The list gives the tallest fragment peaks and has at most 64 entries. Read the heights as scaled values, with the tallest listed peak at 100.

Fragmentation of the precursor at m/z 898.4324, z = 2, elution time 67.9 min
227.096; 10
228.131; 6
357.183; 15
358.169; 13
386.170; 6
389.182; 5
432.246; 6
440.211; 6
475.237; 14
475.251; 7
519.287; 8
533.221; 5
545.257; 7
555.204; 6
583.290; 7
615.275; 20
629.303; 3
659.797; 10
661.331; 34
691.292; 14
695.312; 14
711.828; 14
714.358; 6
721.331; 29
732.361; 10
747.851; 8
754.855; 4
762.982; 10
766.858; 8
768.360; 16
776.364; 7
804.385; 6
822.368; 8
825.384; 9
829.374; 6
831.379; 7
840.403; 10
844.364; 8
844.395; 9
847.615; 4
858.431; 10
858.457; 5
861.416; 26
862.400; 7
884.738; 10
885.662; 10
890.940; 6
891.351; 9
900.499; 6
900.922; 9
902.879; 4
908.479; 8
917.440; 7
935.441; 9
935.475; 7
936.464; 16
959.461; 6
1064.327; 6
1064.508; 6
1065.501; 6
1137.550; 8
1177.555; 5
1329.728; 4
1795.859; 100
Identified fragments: 1795.859 [precursor] | 661.331 [y5] | 721.331 [b5] | 861.416 [y7] | 357.183 [y3-NH3] | 711.828 [b11(2+)] | 732.361 [y6] | 844.395 [y7-NH3] | 766.858 [b12-H2O(2+)] | 822.368 [b6] | 831.379 [b13-NH3(2+)] | 917.440 [b7-H2O] | 935.475 [b7] | 475.251 [y4] | 1064.508 [b8] | 714.358 [y6-H2O] | 389.182 [b3-NH3]
First choice: YNKWETIEAWTQQV, probability 0.99
Calculated mass: 1794.8577 Da | Precursor error: -4.1 ppm

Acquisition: Enzymatic digestion was performed using trypsin.